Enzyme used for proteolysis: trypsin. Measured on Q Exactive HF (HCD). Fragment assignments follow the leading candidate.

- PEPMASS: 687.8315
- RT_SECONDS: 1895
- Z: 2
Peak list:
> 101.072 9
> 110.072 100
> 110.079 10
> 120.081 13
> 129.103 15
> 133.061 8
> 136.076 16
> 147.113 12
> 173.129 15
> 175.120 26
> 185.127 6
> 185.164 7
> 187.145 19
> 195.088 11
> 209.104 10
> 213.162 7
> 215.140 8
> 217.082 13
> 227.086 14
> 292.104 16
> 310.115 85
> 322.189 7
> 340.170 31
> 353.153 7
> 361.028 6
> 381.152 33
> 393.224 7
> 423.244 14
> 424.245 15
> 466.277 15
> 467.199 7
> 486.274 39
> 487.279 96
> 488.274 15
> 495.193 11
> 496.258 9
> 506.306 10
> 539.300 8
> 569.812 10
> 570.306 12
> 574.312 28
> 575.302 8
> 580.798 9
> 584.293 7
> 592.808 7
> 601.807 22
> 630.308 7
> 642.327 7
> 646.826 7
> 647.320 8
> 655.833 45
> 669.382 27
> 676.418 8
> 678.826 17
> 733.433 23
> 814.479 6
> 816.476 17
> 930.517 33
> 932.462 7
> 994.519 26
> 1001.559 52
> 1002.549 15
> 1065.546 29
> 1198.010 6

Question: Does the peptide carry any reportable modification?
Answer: Yes, the peptide is modified: oxidation on M6.

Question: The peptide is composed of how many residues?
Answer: It contains 13 residues.

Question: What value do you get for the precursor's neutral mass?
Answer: (m/z − 1.00728) × 2 = 1373.648 Da.

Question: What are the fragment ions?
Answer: 175.120 y1; 322.189 y2; 393.224 y3; 506.306 y4; 676.418 y6; 733.433 y7; 994.519 y9; 1065.546 y10; 601.807 y11++; 630.308 y12++; 310.115 b3; 381.152 b4; 495.193 b5; 816.476 y8-CH4SO; 930.517 y9-CH4SO; 569.812 y11-CH4SO++; 292.104 b3-H2O; 467.199 a5; 655.833 p-CH4SO++; 678.826 p-H2O++; 110.072 immonium H; 120.081 immonium F

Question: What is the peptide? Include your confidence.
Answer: DGHANM[Oxidation]GGILAFR
Probability: 99%

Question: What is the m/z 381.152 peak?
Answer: m/z: 381.152 | Ion: b4 | Description: the first 4 residues (DGHA), charge 1+

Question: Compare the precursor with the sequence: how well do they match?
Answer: m/z calculated: 687.8328. Resulting error: -1.9 ppm.